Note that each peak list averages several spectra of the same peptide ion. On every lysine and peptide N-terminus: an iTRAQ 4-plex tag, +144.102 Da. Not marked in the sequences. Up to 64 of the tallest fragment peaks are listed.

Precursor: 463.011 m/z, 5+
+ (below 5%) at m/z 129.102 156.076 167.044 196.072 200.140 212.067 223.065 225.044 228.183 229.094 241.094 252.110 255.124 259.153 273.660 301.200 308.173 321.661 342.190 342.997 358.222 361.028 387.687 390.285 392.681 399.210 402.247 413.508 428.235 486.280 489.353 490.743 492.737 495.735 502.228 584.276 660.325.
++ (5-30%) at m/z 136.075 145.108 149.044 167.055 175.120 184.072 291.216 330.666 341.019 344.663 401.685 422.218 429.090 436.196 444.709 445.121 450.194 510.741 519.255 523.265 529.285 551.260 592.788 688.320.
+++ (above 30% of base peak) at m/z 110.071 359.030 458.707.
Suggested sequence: YNEHNNIFGS[Phospho]NNHTNRR
P(correct): 0.99
Modifications: phosphorylation on S10; Bond coverage: 10 of 16; Residues the ladder does not order: I7-N11, T14-R16
Peak annotations: imm. H = 110.071; b6(2+) = 458.707; b5(2+) = 401.685; b3 = 551.260; y9-H3PO4(2+) = 519.255; b4(2+) = 344.663; y1 = 175.120; y10-H3PO4(2+) = 592.788; imm. Y = 136.075; b6-NH3(2+) = 450.194; a3 = 523.265; whole tag = 145.108; y4-NH3 = 529.285; b4 = 688.320; b2 = 422.218; y5(2+) = 342.190; b1 = 308.173; int. HN = 252.110; y3-NH3 = 428.235; int. NN = 229.094; y4(2+) = 273.660; a4 = 660.325; y6(2+) = 399.210; y8-H3PO4(2+) = 490.743; b5-H2O(2+) = 392.681

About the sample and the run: Sample species: Plasmodium falciparum. Fragmentation mode: HCD.